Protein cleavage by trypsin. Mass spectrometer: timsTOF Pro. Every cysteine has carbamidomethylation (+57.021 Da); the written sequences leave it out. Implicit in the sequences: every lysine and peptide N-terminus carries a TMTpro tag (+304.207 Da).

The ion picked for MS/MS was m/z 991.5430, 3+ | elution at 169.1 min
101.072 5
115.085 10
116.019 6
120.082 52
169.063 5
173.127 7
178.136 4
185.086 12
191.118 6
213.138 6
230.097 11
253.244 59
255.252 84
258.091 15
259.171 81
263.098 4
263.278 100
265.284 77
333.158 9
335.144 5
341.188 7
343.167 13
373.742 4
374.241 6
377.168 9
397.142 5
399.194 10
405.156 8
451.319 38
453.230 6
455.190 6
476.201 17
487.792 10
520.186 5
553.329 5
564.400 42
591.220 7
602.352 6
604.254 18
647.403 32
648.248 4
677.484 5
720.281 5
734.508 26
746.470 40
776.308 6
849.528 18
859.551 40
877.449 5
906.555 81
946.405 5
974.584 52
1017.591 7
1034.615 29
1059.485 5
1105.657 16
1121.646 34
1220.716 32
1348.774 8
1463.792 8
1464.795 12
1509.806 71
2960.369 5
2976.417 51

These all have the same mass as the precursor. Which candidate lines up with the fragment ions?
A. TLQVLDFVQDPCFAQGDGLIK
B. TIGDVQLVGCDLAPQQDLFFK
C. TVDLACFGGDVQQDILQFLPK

Pick A, TLQVLDFVQDPCFAQGDGLIK. b and y ions that find a matching peak: 18 for A, 1 for B and 1 for C.

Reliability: 0.99
Ions assigned:
* 101.072 = imm(Q)
* 120.082 = imm(F)
* 230.097 = internal PC-CO
* 258.091 = internal PC
* 405.156 = internal PCF
* 451.319 = y1
* 520.186 = internal DPCF
* 553.329 = y8++
* 564.400 = y2
* 604.254 = internal PCFAQ
* 647.403 = b3
* 677.484 = y3
* 734.508 = y4
* 746.470 = b4
* 849.528 = y5
* 859.551 = b5
* 906.555 = y6
* 974.584 = b6
* 1017.591 = y7-NH3
* 1034.615 = y7
* 1105.657 = y8
* 1121.646 = b7
* 1220.716 = b8
* 1348.774 = b9
* 1463.792 = b10
* 1464.795 = b10 isotope
* 1509.806 = y11